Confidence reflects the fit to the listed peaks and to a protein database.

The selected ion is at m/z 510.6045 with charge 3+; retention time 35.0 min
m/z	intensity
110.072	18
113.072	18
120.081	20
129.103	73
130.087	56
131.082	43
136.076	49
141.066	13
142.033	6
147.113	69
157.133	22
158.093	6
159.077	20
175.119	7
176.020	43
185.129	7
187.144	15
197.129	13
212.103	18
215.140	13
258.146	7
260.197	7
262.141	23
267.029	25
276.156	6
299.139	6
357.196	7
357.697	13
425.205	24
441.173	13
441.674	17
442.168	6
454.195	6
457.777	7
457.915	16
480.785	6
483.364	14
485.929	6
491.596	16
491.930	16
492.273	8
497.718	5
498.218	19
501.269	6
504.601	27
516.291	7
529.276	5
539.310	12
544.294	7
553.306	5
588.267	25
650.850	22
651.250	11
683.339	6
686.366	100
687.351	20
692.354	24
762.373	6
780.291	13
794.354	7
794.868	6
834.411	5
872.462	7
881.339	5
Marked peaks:
* 147.113 = y1 +K
* 262.141 = y2 +D
* 425.205 = y3 +Y
* 588.267 = y4 +Y
* 650.850 = y10++
* 686.366 = y11++ +A
* 457.915 = y11+++
* 491.596 = y12+++ +T
* 159.077 = b2 +GT
* 553.306 = b10++
* 692.354 = b12++ +YD
* 129.103 = y1-H2O
* 130.087 = y1-NH3
* 141.066 = b2-H2O
* 212.103 = b3-H2O
* 683.339 = b12-H2O++
* 131.082 = a2
* 504.601 = parent-H2O+++
* 157.133 = int. AL-CO
* 185.129 = int. AL
* 136.076 = imm Y
* 491.930 = y12+++ iso1
What it could be:
1. GTALRKSEVYYDK | confident, 99%
Mods: none
Molecular formula: C68H108N18O22
Precursor error: +2.0 ppm
Matched intensity: 60%
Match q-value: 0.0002
From protein: 11-beta-hydroxysteroid dehydrogenase 1 (Hsd11b1, P50172)
Location: 248-260
Species: Mus musculus
Residues the ladder does not order: L4-V9

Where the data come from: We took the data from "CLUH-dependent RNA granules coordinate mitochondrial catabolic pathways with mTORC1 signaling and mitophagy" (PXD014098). The sample was obtained from Mus musculus. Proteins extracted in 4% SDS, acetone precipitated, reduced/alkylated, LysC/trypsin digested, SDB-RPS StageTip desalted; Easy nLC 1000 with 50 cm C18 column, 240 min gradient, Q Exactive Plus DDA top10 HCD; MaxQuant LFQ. Sample details: material: primary hepatocytes; genotype: liver-specific Cluh knockout. Peptides were produced with trypsin as the protease. The peptide ions were fragmented by HCD.